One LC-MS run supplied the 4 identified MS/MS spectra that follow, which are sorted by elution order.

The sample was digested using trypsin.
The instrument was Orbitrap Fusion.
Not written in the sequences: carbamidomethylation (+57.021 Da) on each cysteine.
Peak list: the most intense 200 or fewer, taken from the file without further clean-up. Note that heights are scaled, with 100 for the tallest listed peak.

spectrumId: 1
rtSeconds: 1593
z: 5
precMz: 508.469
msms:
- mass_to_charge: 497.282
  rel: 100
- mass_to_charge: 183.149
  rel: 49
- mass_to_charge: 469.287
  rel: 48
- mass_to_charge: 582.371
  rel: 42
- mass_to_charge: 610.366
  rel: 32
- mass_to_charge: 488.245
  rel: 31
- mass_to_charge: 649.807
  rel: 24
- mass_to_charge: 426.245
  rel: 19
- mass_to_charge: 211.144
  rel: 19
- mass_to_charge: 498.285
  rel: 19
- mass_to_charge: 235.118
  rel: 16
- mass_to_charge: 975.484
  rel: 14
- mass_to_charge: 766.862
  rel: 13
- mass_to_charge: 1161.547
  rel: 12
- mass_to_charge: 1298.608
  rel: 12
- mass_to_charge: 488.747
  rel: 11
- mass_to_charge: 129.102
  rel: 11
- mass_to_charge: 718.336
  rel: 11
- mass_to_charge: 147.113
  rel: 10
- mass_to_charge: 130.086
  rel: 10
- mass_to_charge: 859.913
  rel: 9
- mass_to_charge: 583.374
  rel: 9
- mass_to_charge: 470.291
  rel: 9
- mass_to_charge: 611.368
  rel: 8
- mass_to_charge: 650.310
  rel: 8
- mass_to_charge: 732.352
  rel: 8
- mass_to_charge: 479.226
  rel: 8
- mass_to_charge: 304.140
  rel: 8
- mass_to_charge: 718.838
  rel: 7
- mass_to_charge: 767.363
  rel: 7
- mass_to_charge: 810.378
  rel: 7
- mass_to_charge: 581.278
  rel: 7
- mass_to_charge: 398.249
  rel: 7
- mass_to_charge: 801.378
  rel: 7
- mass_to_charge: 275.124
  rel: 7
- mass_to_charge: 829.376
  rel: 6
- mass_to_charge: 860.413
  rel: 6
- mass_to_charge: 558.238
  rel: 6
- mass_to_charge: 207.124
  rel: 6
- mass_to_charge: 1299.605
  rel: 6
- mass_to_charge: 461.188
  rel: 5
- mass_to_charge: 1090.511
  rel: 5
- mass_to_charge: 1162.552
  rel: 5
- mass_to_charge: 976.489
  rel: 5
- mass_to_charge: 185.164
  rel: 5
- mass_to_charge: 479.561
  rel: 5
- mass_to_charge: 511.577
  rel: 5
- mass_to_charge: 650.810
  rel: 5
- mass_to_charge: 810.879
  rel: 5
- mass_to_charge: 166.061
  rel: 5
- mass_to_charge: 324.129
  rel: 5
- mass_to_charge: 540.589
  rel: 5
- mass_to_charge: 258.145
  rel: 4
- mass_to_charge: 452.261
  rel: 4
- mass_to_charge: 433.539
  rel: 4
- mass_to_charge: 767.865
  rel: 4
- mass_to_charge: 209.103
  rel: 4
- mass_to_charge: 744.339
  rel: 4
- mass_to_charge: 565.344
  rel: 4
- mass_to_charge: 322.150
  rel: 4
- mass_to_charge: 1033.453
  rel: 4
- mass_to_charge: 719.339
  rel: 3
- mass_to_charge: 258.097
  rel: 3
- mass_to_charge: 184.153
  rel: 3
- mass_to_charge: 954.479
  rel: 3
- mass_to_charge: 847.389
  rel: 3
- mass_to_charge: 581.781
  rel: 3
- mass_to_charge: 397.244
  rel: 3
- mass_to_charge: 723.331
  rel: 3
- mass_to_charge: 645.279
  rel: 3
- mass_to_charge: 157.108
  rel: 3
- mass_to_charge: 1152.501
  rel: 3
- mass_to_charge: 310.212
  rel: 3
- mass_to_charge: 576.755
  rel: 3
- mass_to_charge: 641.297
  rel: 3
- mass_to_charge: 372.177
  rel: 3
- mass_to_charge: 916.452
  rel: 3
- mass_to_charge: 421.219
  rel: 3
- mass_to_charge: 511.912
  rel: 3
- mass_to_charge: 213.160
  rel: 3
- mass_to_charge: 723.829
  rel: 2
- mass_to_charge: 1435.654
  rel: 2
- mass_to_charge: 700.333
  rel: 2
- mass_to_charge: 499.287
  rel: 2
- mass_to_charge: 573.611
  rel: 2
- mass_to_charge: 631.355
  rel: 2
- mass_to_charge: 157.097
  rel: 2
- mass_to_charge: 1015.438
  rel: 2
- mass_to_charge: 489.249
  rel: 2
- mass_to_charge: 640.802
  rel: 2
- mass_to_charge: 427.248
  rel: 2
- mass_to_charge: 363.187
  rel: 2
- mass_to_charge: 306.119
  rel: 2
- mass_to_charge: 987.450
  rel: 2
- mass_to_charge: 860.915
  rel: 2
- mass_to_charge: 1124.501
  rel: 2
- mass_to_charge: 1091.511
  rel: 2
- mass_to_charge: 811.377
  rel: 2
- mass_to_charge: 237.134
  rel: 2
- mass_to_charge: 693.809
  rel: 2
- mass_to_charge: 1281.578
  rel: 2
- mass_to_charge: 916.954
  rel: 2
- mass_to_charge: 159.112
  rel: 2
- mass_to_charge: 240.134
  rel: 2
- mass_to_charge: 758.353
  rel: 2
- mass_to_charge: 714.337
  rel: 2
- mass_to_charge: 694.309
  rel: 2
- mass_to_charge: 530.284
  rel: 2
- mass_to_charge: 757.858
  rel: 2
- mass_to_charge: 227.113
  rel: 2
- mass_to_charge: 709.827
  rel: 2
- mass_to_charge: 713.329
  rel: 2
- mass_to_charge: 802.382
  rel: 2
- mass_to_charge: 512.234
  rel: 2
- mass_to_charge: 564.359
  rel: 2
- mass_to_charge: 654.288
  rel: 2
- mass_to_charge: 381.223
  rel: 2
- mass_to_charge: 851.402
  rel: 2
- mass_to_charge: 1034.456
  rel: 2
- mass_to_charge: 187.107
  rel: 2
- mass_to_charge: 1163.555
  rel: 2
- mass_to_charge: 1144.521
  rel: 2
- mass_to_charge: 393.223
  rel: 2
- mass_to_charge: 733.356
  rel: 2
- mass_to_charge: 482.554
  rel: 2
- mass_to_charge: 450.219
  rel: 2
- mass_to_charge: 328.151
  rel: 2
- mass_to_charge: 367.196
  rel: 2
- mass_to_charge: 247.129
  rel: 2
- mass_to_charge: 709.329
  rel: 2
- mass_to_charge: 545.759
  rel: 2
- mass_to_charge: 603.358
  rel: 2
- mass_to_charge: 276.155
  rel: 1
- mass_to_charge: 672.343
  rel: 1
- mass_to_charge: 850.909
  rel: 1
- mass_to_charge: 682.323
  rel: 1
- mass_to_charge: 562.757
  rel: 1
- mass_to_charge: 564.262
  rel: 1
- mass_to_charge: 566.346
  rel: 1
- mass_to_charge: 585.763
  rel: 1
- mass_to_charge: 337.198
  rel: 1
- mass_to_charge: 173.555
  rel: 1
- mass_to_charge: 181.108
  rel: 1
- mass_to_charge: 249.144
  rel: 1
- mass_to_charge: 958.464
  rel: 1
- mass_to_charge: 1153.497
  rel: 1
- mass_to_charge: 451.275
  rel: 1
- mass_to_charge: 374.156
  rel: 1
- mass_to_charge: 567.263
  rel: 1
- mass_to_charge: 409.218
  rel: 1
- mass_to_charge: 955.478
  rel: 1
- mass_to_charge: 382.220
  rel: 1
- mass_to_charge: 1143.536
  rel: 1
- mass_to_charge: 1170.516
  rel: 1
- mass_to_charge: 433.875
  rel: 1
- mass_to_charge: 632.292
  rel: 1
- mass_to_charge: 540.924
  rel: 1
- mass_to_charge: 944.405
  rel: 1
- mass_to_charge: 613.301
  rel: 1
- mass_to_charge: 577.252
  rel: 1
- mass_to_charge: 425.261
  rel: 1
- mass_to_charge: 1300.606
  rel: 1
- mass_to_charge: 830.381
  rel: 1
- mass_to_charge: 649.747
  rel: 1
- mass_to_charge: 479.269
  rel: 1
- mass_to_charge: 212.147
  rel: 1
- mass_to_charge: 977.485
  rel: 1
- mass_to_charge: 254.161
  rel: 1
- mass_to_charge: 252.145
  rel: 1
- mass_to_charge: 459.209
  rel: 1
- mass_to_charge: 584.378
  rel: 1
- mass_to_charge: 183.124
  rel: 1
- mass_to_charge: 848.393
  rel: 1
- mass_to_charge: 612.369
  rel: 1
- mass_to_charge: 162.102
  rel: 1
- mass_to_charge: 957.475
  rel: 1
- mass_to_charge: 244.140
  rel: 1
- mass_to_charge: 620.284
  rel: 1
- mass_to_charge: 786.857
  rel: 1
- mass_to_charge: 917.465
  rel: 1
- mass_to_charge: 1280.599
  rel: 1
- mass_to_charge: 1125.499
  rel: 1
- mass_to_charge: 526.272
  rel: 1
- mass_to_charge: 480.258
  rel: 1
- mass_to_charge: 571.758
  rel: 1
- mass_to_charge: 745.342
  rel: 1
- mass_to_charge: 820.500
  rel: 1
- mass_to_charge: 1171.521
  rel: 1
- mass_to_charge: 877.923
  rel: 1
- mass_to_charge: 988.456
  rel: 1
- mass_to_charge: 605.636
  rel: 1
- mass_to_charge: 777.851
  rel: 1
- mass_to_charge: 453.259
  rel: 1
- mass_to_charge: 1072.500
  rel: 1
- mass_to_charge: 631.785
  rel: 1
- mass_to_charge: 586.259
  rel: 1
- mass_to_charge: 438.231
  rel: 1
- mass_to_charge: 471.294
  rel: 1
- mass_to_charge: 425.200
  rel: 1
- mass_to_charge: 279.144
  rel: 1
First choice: RPTAAIPIVSPHHADSRPANSSEK (almost certain, 99%)
Identified fragments: 497.28 b5, 183.15 int. IP-CO, 469.29 a5, 582.37 a6, 610.37 b6, 488.25 y9++, 649.81 y12++, 426.25 b4, 211.14 int. IP, 498.29 b5 isotope, 235.12 int. PH, 975.48 y9, 766.86 y14++, 1161.55 y11, 1298.61 y12, 488.75 y9++ isotope, 129.10 y1-H2O, 718.34 y13++, 147.11 y1, 130.09 y1-NH3, 859.91 y16++, 583.37 a6 isotope, 470.29 a5 isotope, 611.37 b6 isotope, 650.31 y12++ isotope, 732.35 y7, 479.23 y13+++, 304.14 int. SPH-H2O, 718.84 y13++ isotope, 767.36 y14++ isotope, 810.38 y15++, 581.28 y11++, 398.25 a4, 801.38 y15-H2O++, 275.12 int. HH, 860.41 y16++ isotope, 558.24 int. PHHAD, 207.12 int. PH-CO, 1299.61 y12 isotope, 461.19 int. HHAD, 1090.51 y10, 1162.55 y11 isotope, 976.49 y9 isotope, 185.16 int. IV-CO, 479.56 y13+++ isotope, 511.58 y14+++, 650.81 y12++ 2nd isotope, 810.88 y15++ isotope, 324.13 int. HAD, 540.59 y15+++, 258.15 y2-H2O, 433.54 y12+++, 767.87 y14++ 2nd isotope, 209.10 int. HA, 322.15 int. SPH, 719.34 y13++ 2nd isotope, 184.15 int. IP-CO isotope, 581.78 y11++ isotope, 397.24 int. PIVS, 310.21 int. PIV, 641.30 y12-NH3++, 372.18 int. PHH, 916.45 y17++, 421.22 int. VSPH, 511.91 y14+++ isotope, 213.16 int. IV, 1435.65 y13, 499.29 b5 2nd isotope, 573.61 y16+++, 631.36 int. PIVSPH, 489.25 y9++ 2nd isotope, 640.80 y12-H2O++, 427.25 b4 isotope, 363.19 y3, 860.92 y16++ 2nd isotope, 1091.51 y10 isotope, 811.38 y15++ 2nd isotope, 237.13 b2-NH3, 1281.58 y12-NH3, 916.95 y17++ isotope, 159.11 int. VS-CO, 758.35 y14-NH3++, 714.34 y7-H2O, 757.86 y14-H2O++, 709.83 y13-NH3++, 851.40 y16-NH3++, 187.11 int. VS, 1163.56 y11 2nd isotope, 1144.52 y11-NH3, 733.36 y7 isotope, 450.22 y4, 247.13 int. HH-CO, 709.33 y13-H2O++, 545.76 y10++, 276.16 y2, 850.91 y16-H2O++, 564.26 y5, 337.20 b3-H2O, 181.11 int. HA-CO, 249.14 b5++, 958.46 y9-NH3, 409.22 b4-NH3, 1143.54 y11-H2O, 433.88 y12+++ isotope, 540.92 y15+++ isotope, 1300.61 y12 2nd isotope, 479.27 b5-H2O, 212.15 int. IP isotope, 977.49 y9 2nd isotope, 254.16 b2, 459.21 int. SPHH, 584.38 a6 2nd isotope, 612.37 b6 2nd isotope, 957.48 y9-H2O, 244.14 int. SR, 1280.60 y12-H2O, 480.26 b5-NH3, 820.50 b8, 1072.50 y10-H2O, 471.29 a5 2nd isotope

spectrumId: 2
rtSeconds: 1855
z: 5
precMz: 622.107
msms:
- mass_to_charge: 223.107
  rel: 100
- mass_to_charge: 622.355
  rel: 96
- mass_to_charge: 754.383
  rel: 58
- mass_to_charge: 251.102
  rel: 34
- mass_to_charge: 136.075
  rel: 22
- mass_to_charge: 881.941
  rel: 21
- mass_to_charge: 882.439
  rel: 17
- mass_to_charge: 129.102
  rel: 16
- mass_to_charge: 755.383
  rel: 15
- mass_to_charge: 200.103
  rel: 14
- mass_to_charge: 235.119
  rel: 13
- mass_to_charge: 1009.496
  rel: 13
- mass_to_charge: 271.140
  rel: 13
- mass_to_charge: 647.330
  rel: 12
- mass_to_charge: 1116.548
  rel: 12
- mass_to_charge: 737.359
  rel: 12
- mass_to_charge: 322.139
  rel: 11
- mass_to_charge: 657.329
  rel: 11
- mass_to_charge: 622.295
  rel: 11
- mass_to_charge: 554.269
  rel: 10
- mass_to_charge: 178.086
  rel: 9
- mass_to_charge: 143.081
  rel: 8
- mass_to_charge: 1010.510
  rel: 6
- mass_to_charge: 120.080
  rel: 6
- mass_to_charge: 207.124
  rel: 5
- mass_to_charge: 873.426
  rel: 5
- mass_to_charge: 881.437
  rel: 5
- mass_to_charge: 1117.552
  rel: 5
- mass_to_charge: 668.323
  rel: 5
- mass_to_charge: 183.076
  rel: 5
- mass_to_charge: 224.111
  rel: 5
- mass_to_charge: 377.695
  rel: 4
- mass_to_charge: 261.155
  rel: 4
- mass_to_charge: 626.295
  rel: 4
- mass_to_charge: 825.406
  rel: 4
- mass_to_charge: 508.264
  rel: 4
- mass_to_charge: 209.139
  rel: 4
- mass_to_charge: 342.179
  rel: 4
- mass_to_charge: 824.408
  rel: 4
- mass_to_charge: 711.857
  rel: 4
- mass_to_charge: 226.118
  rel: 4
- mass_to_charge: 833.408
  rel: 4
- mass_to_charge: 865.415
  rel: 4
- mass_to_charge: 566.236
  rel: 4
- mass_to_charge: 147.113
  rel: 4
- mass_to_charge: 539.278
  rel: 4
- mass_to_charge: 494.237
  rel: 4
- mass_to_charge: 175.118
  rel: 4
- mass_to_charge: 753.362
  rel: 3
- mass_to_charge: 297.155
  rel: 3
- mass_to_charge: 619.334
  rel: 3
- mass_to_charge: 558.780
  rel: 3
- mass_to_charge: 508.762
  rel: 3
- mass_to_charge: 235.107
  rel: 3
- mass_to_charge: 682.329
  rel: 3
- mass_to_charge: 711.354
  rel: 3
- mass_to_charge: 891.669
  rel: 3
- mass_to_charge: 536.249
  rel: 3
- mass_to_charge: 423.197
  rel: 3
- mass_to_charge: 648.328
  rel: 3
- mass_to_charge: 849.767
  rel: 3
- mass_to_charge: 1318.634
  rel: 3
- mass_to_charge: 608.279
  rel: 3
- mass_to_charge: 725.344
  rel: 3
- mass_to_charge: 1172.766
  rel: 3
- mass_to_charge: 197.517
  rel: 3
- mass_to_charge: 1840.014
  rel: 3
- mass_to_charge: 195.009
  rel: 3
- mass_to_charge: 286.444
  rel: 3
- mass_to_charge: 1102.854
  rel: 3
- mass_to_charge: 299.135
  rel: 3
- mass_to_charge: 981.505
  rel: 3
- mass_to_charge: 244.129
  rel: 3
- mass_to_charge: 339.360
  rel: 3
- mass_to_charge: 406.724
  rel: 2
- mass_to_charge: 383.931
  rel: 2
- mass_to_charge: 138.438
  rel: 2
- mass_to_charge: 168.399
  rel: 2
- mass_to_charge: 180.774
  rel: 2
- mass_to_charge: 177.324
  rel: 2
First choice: SYAAQAAQGPYHVPPFPHAPHQPPNNANK (highly likely, 90%)
Identified fragments: 223.11 a2, 754.38 y7, 251.10 b2, 136.08 imm Y, 881.94 y16++, 882.44 y16++ isotope, 129.10 y1-H2O, 755.38 y7 isotope, 200.10 int. AQ, 235.12 int. PH, 271.14 int. AAQ, 647.33 int. PPFPHA, 1116.55 y10, 737.36 y7-NH3, 322.14 b3, 657.33 y6, 143.08 int. AA, 120.08 imm F, 207.12 int. PH-CO, 873.43 y16-NH3++, 1117.55 y10 isotope, 668.32 int. PHAPHQ, 224.11 a2 isotope, 377.70 y7++, 261.16 y2, 342.18 int. PPF, 711.86 y13++ isotope, 226.12 int. QP, 833.41 y15++, 865.42 y8-NH3, 147.11 y1, 494.24 int. PPNNA, 558.78 y10++, 235.11 int. YA, 711.35 y13++, 423.20 int. PPNN, 648.33 int. PPFPHA isotope, 608.28 int. PPNNAN, 244.13 y2-NH3

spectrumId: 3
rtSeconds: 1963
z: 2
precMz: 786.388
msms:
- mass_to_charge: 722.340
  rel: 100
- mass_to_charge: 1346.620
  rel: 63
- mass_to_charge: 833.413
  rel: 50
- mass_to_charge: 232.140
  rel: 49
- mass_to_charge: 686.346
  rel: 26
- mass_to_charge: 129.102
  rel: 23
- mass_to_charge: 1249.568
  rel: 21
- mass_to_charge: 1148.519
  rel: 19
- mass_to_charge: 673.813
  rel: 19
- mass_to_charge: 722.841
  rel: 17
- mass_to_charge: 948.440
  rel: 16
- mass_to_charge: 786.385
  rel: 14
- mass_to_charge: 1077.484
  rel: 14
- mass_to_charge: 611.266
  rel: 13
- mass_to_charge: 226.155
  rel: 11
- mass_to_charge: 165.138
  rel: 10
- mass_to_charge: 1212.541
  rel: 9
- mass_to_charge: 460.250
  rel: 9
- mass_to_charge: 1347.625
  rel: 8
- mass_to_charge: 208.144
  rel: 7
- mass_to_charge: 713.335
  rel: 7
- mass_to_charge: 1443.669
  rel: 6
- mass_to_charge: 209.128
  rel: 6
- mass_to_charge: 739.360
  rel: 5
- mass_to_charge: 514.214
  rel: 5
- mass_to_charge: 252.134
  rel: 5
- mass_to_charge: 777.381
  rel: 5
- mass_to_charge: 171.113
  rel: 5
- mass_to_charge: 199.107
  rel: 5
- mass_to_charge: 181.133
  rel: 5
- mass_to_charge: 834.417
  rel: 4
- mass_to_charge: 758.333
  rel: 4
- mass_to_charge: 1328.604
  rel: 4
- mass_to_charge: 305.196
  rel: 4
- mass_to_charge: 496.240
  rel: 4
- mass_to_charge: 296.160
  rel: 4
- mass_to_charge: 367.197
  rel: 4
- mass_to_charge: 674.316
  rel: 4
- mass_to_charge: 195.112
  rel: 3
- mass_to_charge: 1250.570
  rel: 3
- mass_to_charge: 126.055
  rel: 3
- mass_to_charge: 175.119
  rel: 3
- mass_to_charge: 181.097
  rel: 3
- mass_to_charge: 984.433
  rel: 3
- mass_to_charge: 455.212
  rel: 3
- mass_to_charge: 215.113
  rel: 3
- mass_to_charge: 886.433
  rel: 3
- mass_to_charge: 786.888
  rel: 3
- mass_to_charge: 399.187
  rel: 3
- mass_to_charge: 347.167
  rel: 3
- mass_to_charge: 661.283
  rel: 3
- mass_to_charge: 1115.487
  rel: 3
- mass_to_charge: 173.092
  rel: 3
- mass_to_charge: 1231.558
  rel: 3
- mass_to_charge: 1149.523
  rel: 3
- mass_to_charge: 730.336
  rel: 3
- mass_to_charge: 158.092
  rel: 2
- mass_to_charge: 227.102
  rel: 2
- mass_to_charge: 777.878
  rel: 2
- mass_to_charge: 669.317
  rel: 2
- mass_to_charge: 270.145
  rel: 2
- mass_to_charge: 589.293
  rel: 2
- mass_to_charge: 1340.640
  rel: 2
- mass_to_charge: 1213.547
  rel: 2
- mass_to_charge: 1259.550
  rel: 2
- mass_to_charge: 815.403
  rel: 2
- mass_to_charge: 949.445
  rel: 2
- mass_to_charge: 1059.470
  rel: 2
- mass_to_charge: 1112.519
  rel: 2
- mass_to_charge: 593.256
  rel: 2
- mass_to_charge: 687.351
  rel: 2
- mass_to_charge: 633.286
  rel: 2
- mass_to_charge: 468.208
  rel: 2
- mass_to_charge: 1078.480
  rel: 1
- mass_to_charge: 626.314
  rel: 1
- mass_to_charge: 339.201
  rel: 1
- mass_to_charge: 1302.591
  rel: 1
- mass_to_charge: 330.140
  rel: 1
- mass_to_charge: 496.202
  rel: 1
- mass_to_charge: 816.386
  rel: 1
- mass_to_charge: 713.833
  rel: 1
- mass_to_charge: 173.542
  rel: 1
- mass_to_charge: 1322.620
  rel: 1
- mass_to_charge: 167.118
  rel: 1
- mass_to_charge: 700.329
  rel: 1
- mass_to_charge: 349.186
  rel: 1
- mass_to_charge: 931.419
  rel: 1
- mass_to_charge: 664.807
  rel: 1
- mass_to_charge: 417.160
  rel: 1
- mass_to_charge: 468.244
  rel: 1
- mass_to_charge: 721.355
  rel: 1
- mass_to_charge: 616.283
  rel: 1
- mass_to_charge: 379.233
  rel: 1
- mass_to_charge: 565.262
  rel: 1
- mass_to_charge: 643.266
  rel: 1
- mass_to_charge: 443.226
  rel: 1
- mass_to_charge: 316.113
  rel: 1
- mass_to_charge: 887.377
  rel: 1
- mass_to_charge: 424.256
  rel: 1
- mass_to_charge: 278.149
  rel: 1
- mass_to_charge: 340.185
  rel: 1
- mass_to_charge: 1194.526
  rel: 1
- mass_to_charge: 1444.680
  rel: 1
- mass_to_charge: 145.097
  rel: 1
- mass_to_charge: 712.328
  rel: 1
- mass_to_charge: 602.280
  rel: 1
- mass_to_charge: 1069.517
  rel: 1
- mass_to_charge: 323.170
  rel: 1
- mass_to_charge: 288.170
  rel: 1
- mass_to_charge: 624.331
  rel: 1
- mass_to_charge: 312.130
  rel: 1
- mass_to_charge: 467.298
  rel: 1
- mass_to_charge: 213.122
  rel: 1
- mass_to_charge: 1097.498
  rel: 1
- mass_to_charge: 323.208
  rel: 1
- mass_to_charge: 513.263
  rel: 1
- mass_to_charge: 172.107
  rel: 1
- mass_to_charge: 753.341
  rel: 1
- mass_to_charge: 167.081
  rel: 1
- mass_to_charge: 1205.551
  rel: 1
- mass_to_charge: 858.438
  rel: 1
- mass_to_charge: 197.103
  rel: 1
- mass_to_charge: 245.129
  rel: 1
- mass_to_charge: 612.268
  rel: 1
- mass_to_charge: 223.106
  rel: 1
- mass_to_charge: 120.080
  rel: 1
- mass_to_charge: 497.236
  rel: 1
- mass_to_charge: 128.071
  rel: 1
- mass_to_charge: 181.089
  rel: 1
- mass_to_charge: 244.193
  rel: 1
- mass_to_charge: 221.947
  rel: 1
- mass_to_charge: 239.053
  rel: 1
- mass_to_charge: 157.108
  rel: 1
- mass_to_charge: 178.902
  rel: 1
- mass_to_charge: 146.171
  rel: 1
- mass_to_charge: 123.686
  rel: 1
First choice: KPPTAEDFPELDGR (almost certain, 99%)
Identified fragments: 722.34 y13++, 1346.62 y12, 833.41 y7, 232.14 y2, 686.35 y6, 1249.57 y11, 1148.52 y10, 673.81 y12++, 722.84 y13++ isotope, 948.44 y8, 786.39 p++, 1077.48 y9, 611.27 int. PPTAED, 226.16 b2, 460.25 y4, 1347.63 y12 isotope, 208.14 b2-H2O, 713.34 y13-H2O++, 1443.67 y13, 209.13 b2-NH3, 739.36 b7, 514.21 int. PTAED, 252.13 int. PTA-H2O, 777.38 p-H2O++, 171.11 int. PT-CO, 199.11 int. PT, 834.42 y7 isotope, 1328.60 y12-H2O, 305.20 b3-H2O, 496.24 int. PPTAE, 296.16 int. PPT, 367.20 int. PPTA, 674.32 y12++ isotope, 195.11 int. PP, 1250.57 y11 isotope, 175.12 y1, 181.10 int. PT-H2O, 455.21 int. PELD, 215.11 y2-NH3, 886.43 b8, 786.89 p++ isotope, 399.19 int. PTAE, 347.17 y3, 661.28 int. PTAEDF, 173.09 int. TA, 1231.56 y11-H2O, 1149.52 y10 isotope, 158.09 y1-NH3, 227.10 int. PE, 777.88 p-H2O++ isotope, 669.32 y6-NH3, 270.15 int. PTA, 589.29 y5, 1340.64 b12, 815.40 y7-H2O, 949.45 y8 isotope, 1059.47 y9-H2O, 1112.52 b10, 687.35 y6 isotope, 1078.48 y9 isotope, 330.14 y3-NH3, 816.39 y7-NH3, 713.83 y13-H2O++ isotope, 1322.62 b12-H2O, 167.12 int. PP-CO, 931.42 y8-NH3, 664.81 y12-H2O++, 417.16 int. TAED, 721.36 b7-H2O, 616.28 y11-H2O++, 443.23 y4-NH3, 316.11 int. AED, 424.26 b4, 278.15 int. PPT-H2O, 340.19 int. PEL, 1444.68 y13 isotope, 145.10 int. TA-CO, 624.33 b6, 323.21 b3, 858.44 a8, 245.13 int. FP, 612.27 int. PPTAED isotope, 120.08 imm F, 157.11 y1-H2O

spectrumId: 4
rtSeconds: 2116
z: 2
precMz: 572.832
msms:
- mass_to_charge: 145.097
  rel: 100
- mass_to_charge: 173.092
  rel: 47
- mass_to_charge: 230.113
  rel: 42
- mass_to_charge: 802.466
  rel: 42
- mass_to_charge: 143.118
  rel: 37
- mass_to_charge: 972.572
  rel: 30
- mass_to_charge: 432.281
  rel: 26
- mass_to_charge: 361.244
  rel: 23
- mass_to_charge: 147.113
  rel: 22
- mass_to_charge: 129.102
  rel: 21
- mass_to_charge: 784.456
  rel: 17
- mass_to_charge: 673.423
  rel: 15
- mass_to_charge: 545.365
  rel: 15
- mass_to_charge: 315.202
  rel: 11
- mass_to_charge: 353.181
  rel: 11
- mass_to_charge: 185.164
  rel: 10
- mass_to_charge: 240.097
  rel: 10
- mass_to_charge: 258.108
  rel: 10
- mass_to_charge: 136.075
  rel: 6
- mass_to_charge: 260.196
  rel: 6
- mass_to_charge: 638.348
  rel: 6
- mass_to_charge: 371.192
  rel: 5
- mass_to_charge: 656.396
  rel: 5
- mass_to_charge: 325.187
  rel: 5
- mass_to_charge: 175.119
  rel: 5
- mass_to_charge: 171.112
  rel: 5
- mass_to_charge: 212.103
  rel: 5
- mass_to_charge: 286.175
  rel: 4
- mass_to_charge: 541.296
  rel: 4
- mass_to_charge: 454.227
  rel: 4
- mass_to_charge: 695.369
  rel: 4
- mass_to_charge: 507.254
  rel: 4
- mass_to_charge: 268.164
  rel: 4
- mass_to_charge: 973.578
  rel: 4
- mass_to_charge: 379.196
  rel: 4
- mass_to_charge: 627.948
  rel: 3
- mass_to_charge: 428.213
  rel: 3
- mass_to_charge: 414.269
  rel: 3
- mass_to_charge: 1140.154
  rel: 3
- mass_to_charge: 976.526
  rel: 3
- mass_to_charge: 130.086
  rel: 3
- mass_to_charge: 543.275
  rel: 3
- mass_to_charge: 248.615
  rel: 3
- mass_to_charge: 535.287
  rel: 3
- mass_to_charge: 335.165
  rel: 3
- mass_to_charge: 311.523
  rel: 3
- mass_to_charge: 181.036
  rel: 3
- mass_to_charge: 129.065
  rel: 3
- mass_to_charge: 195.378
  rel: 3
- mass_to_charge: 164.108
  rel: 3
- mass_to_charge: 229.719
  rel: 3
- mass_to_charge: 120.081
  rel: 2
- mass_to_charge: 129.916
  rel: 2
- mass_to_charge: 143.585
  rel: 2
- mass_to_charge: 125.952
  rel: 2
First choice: TAGIEQLATIK (almost certain, 99%)
Identified fragments: 145.10 a2, 173.09 b2, 230.11 b3, 802.47 y7, 143.12 int. GI-CO, 972.57 y9, 432.28 y4, 361.24 y3, 147.11 y1, 129.10 y1-H2O, 784.46 y7-H2O, 673.42 y6, 545.37 y5, 353.18 int. IEQ-H2O, 240.10 int. EQ-H2O, 258.11 int. EQ, 260.20 y2, 371.19 int. IEQ, 656.40 y6-NH3, 325.19 b4-H2O, 171.11 int. GI, 212.10 b3-H2O, 286.18 int. LAT, 454.23 b5-H2O, 695.37 b7-H2O, 268.16 int. LAT-H2O, 973.58 y9 isotope, 428.21 int. GIEQ, 414.27 y4-H2O, 130.09 y1-NH3, 129.07 int. AG